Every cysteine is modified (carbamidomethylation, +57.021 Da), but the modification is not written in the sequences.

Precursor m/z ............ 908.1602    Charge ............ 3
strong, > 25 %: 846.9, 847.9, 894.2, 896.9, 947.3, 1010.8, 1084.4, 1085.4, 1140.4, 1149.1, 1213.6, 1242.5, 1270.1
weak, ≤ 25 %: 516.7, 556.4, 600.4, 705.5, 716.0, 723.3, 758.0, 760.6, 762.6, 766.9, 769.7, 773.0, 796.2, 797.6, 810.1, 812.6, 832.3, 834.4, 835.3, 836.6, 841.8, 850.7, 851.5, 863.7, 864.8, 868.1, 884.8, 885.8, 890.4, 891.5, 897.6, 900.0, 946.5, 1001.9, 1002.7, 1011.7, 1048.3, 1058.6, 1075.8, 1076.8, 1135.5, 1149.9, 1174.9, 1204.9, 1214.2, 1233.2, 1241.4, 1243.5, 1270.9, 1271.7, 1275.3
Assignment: ALLEEFQSNHIEQLKQQIIERR
How sure: 0.90
Elemental formula: C119H196N36O37
Backbone bonds with an ion: 6 of 21
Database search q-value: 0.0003
Peak labels: 846.9 (y20+++) | 1084.4 (y17++) | 1149.1 (y18++) | 1010.8 (y16++) | 1270.1 (y20++) | 1213.6 (y19++) | 723.3 (y17+++) | 884.8 (y21+++) | 797.6 (y6-NH3)

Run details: Origin (species): Staphylococcus aureus. Conditions of this sample: genotype: wild type; treatment: albumin bait; extract: albumin pull-down. Peptides were produced with trypsin as the protease. Mass spectrometer: LTQ Orbitrap Elite. Fragmentation method: CID. MS2 resolution: low (0.5 m/z tolerance).